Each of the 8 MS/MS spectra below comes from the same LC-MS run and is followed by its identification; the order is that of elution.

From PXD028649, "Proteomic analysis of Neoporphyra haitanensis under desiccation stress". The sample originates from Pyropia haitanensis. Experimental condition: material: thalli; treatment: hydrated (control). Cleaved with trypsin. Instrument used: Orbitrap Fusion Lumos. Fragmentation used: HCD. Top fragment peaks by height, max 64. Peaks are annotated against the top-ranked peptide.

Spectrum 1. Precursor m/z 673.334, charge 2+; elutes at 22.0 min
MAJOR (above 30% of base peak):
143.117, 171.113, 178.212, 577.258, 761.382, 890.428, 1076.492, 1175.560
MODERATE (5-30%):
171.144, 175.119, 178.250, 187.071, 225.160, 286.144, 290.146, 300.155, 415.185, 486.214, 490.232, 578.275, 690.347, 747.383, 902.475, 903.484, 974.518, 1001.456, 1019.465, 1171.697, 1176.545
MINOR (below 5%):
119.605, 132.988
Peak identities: 143.12: a_2+; 171.11: b_2+; 175.12: y_1+; 187.07: int GE; 290.15: y_2+; 415.19: int VGEE; 490.23: y_4+; 577.26: y_5+; 690.35: y_6+; 761.38: y_7+; 890.43: y_8+; 1001.46: y_9-H2O+; 1019.47: y_9+; 1076.49: y_10+; 1175.56: y_11+
Candidate: AVVGEEALSAEDR
How sure: confident, 99%
Could also be: none in contention

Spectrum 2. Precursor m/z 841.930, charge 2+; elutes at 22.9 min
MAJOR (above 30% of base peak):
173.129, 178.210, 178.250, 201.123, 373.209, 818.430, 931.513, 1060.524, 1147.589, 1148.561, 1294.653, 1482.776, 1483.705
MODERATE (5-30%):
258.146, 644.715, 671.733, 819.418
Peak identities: 173.13: a_2+; 201.12: b_2+; 258.15: y_2-H2O+; 373.21: y_3+; 818.43: y_7+; 931.51: y_8+; 1147.59: y_10+; 1294.65: y_11+
Candidate: TVSTFSEITTDKPEK
How sure: fairly confident, 90%
Could also be: none in contention

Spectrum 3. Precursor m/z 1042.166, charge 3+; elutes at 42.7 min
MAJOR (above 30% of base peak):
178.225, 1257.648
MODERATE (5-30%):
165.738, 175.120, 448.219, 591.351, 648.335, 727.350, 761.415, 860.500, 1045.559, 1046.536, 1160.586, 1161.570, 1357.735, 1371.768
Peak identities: 175.12: y_1+; 448.22: y_4+; 648.34: y_6+; 761.42: y_7+; 860.50: y_8+; 1045.56: y_10+; 1160.59: y_11+; 1257.65: y_12+
Candidate: EMANASSNSALEKEYELPDGQVITVGSER
How sure: fairly confident, 90%
Could also be: none in contention

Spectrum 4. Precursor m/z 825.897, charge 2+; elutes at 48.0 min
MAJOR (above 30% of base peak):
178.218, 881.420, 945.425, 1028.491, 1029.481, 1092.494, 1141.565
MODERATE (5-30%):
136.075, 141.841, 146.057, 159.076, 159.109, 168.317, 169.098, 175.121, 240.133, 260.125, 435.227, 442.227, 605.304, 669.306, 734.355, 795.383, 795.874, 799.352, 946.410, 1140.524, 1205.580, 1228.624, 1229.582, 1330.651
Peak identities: 136.08: Y immonium; 169.10: b_2-H2O+; 175.12: y_1+; 260.13: int SAT; 669.31: y_5+; 734.36: y_6-CH4SO+; 881.42: y_7-CH4SO+; 945.43: y_7+; 1028.49: y_8-CH4SO+; 1092.49: y_8+; 1205.58: y_9+
Candidate: VSATSIFFESM(+15.99)PYR
How sure: fairly confident, 90%
Could also be: none in contention

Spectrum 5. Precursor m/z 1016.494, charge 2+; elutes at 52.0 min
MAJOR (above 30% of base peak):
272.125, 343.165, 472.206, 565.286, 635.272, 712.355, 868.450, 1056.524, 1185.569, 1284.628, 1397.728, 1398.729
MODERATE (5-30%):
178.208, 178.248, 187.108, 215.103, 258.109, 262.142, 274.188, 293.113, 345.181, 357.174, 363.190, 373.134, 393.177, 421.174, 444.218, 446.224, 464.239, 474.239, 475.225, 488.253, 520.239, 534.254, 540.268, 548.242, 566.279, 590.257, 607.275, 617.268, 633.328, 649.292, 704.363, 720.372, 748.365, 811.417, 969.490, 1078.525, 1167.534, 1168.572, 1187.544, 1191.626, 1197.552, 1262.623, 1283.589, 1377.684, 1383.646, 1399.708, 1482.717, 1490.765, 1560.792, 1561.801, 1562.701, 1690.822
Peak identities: 187.11: a_2+; 215.10: b_2+; 258.11: int GAE; 262.14: y_2+; 272.13: b_3+; 293.11: int EY; 343.17: b_4+; 345.18: y_3-H2O+; 363.19: y_3+; 421.17: int GAEY; 446.22: y_4-H2O+; 464.24: y_4+; 472.21: b_5+; 565.29: y_5+; 607.28: a_6+; 617.27: b_6-H2O+; 635.27: b_6+; 712.36: y_6+; 748.37: b_7+; 811.42: y_7+; 868.45: y_8+; 969.49: y_9+; 1056.52: y_10+; 1185.57: y_11+; 1284.63: y_12+; 1397.73: y_13+; 1398.73: y_13+ isotope; 1560.79: y_14+; 1561.80: y_14+ isotope
Candidate: DVGAEYIVESTGVFTTTDK
How sure: confident, 99%
Could also be: none in contention

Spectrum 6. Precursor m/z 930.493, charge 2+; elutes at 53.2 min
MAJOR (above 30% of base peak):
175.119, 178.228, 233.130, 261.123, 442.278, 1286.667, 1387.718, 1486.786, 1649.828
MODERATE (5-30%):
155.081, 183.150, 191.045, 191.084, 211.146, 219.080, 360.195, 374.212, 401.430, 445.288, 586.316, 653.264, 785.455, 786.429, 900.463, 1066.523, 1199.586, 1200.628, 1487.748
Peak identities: 175.12: y_1+; 183.15: a_2+; 211.15: b_2+; 233.13: int PY-CO; 261.12: int PY; 360.20: int PYV; 374.21: b_3+; 442.28: y_4+; 785.46: y_7+; 900.46: y_8+; 1286.67: y_12+; 1387.72: y_13+; 1486.79: y_14+; 1649.83: y_15+
Candidate: IPYVTSGELDELTPLGR
How sure: confident, 99%
Could also be: none in contention

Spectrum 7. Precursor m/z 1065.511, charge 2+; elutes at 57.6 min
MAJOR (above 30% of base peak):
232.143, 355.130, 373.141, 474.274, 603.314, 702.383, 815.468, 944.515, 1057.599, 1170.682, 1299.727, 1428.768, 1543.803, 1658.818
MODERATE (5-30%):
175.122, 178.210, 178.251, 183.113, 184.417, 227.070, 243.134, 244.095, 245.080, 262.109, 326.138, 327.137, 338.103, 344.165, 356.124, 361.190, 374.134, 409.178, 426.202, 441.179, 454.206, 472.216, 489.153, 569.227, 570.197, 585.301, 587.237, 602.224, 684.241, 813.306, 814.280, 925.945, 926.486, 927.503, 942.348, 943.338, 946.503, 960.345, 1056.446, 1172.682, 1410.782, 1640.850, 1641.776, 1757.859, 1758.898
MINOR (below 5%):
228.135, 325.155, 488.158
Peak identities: 175.12: y_1+; 227.07: b_2-H2O+; 228.14: int QV; 232.14: y_2+; 243.13: int EL; 244.10: int DQ; 245.08: b_2+; 344.17: y_3-NH3+; 355.13: b_3-H2O+; 361.19: y_3+; 373.14: b_3+; 472.22: b_4+; 474.27: y_4+; 489.15: int DDEE; 569.23: b_5-H2O+; 585.30: y_5-H2O+; 587.24: b_5+; 603.31: y_5+; 702.38: y_6+; 813.31: b_7-H2O+; 814.28: b_7-NH3+; 815.47: y_7+; 942.35: b_8-H2O+; 943.34: b_8-NH3+; 944.52: y_8+; 960.35: b_8+; 1057.60: y_9+; 1170.68: y_10+; 1299.73: y_11+; 1428.77: y_12+; 1543.80: y_13+; 1641.78: y_14-NH3+; 1658.82: y_14+
Candidate: EDQVDDEELLELVELEGR
How sure: confident, 99%
Could also be: none in contention

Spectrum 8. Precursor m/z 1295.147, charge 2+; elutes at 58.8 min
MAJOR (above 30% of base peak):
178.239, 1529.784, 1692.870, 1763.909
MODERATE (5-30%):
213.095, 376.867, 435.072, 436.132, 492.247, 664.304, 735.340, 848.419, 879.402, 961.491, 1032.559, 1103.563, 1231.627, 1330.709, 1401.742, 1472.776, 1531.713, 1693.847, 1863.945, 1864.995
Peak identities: 492.25: y_4+; 664.30: y_6+; 735.34: y_7+; 848.42: y_8+; 961.49: y_9+; 1032.56: y_10+; 1103.56: y_11+; 1231.63: y_12+; 1330.71: y_13+; 1401.74: y_14+; 1472.78: y_15+; 1529.78: y_16+; 1692.87: y_17+; 1763.91: y_18+
Candidate: SINPDEAVAYGAAVQAAILAGDTSER
How sure: fairly confident, 90%
Could also be: none in contention